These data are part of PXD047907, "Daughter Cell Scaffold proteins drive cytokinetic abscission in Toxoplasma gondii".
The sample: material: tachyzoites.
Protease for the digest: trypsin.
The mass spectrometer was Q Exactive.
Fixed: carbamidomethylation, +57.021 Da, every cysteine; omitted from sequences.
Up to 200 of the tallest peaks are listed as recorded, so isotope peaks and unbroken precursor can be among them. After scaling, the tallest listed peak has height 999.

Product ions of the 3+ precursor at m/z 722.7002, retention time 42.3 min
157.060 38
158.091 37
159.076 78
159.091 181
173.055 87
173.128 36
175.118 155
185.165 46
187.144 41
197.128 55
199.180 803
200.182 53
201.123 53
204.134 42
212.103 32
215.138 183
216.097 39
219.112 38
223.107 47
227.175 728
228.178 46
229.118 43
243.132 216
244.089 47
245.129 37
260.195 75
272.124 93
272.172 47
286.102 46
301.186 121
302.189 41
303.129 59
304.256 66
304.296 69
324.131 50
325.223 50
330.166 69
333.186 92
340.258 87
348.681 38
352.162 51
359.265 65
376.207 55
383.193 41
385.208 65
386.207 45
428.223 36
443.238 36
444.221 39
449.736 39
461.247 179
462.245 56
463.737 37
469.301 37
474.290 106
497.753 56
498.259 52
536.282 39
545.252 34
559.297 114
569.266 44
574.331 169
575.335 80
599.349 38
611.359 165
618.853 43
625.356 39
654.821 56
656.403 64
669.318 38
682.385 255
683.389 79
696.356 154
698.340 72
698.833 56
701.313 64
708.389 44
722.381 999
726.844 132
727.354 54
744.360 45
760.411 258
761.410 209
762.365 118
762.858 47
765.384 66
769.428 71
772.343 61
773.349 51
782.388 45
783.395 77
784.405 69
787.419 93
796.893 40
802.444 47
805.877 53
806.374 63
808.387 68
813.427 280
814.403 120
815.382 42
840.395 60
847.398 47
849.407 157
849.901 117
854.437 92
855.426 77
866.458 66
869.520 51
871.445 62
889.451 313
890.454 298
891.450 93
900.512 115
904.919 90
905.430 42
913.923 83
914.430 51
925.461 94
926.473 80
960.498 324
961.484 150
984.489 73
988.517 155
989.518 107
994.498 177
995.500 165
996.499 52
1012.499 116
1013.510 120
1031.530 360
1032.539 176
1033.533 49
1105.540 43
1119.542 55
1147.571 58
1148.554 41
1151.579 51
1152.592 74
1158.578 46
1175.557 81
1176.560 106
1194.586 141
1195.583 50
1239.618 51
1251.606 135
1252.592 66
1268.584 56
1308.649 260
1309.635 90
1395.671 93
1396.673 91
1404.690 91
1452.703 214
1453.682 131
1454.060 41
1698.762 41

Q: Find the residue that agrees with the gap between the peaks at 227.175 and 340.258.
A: Peak-to-peak difference 113.083; matches leucine or isoleucine (L/I), residue mass 113.084.

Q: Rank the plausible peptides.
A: LLIESSAGSGGYAFMAHDVLK (secure, 99%)

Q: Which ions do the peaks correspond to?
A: 260.195 (y2) | 359.265 (y3) | 474.290 (y4) | 611.359 (y5) | 682.385 (y6) | 813.427 (y7) | 960.498 (y8) | 1031.530 (y9) | 1194.586 (y10) | 1251.606 (y11) | 1308.649 (y12) | 654.821 (y12^2) | 1395.671 (y13) | 698.340 (y13^2) | 1452.703 (y14) | 726.844 (y14^2) | 762.365 (y15^2) | 805.877 (y16^2) | 849.407 (y17^2) | 913.923 (y18^2) | 227.175 (b2) | 340.258 (b3) | 469.301 (b4) | 333.186 (y6-NH3^2) | 1013.510 (y9-H2O) | 1176.560 (y10-H2O) | 796.893 (y16-H2O^2) | 840.395 (y17-H2O^2) | 904.919 (y18-H2O^2) | 625.356 (b6-H2O) | 199.180 (a2) | 159.076 (internal SA) | 215.138 (internal IE-CO) | 216.097 (internal SAG) | 219.112 (internal AF) | 243.132 (internal IE) | 303.129 (internal SSAG) | 324.131 (internal AHD) | 330.166 (internal IES) | 352.162 (internal HDV) | 200.182 (a2+i) | 228.178 (b2+i) | 683.389 (y6+i) | 806.374 (y16^2+i) | 914.430 (y18^2+i) | 1032.539 (y9+i) | 1033.533 (y9+2i) | 1195.583 (y10+i) | 1396.673 (y13+i)

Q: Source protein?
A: Inhibitor of cysteine protease 1 (TGGT1_257380, S7UZE3), residues 108 to 128.

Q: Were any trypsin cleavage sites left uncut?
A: Missed sites: 0.

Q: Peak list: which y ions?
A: y2, y3, y4, y5, y6, y7, y8, y9, y10, y11, y12, y13, y14, y15, y16, y17 and y18.

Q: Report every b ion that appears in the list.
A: b2, b3 and b4.